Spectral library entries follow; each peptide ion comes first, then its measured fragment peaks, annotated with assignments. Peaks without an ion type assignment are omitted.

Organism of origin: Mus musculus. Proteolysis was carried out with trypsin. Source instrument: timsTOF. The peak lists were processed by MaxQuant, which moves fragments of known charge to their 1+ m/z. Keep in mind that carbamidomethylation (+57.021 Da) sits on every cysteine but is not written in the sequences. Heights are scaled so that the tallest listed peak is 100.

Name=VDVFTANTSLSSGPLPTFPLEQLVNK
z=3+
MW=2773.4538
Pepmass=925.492
M/Z, Abundance, annotation
1285.717, 100, y(11)
940.546, 71, y(8)
1087.615, 23, y(9)
314.171, 15, b(3)
261.156, 13, y(2)
468.243, 10, internal PLEQ
199.107, 9, internal PT
328.165, 9, internal PTF-H2O
215.103, 9, b(2)
1188.658, 8, y(10)
211.144, 7, internal PL
581.329, 7, internal PLEQL
1030.515, 7, b(10)-H2O
680.402, 7, internal PLEQLV
633.323, 6, b(6)
917.436, 6, b(9)-H2O
601.367, 6, y(5)
201.124, 6, internal SL
615.311, 6, b(6)-H2O
473.309, 5, y(4)
1495.863, 5, y(13)
340.187, 4, internal PLE
216.098, 4, internal NT
830.398, 4, b(8)-H2O
346.176, 4, internal PTF
//
ID confidence: very high